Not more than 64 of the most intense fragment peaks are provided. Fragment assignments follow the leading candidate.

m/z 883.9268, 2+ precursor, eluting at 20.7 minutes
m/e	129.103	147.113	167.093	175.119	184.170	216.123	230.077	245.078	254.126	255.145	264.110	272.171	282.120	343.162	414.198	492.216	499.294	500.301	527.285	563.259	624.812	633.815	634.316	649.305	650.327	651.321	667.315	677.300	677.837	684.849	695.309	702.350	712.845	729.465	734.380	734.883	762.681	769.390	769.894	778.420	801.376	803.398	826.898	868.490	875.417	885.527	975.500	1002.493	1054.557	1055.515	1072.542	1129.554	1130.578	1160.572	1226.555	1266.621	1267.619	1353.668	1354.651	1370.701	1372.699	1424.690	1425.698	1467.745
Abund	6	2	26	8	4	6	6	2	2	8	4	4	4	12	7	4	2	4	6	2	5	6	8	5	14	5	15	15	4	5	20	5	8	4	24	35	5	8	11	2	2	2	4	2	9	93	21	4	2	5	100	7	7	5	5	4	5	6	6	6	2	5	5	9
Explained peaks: y1 +R at 175.119, y2 +P at 272.171, y6 at 650.327, y9 +PVE at 975.500, y10 +P at 1072.542, y11 +H[Carbamidomethyl] at 1266.621, y11^2+ at 633.815, y12 +S at 1353.668, y13 +A at 1424.690, y13^2+ at 712.845, y14^2+ +I at 769.390, y15^2+ +D at 826.898, b2 +ND at 230.077, b3 +I at 343.162, b4 +A at 414.198, b6 +SH[Carbamidomethyl] at 695.309, y2-NH3 at 255.145, y10-NH3 at 1055.515, y11-H2O^2+ at 624.812, b6-H2O at 677.300, a6 at 667.315, precursor-NH3^2+ at 875.417, int. SH[Carbamidomethyl]-CO at 254.126, int. SH[Carbamidomethyl]-H2O at 264.110, int. SH[Carbamidomethyl] at 282.120, y11^2+ 13C at 634.316, y14^2+ 13C at 769.894, y11 13C at 1267.619, y13 13C at 1425.698
Proposed sequence: NDIASH[Carbamidomethyl]PPVEGSYAPR (confidence 90%)
Calculated mass: 1765.8384 Da; Mass error: +0.4 ppm; Measured neutral mass: 1765.839 Da; Order not fixed by the main ion series: P8-E10, G11-A14

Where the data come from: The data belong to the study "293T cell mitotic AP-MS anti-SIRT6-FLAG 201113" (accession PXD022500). Organism(s): Homo sapiens. Paclitaxel-arrested 293T cells lysed, anti-FLAG immunoprecipitation, SDS-PAGE, in-gel tryptic digestion; nano-LC C18 120 min gradient, Q Exactive HF-X DDA, ion trap CID MS/MS; Sequest HT/Proteome Discoverer and SAINT scoring. Conditions of this sample: strain: HEK293T; material: cells; treatment: paclitaxel (mitotic arrest); time: mitosis; medium: DMEM with 10% fetal bovine serum; extract: anti-FLAG immunoprecipitation, in-gel digest. Peptides were produced with trypsin as the protease. Fragmentation | HCD.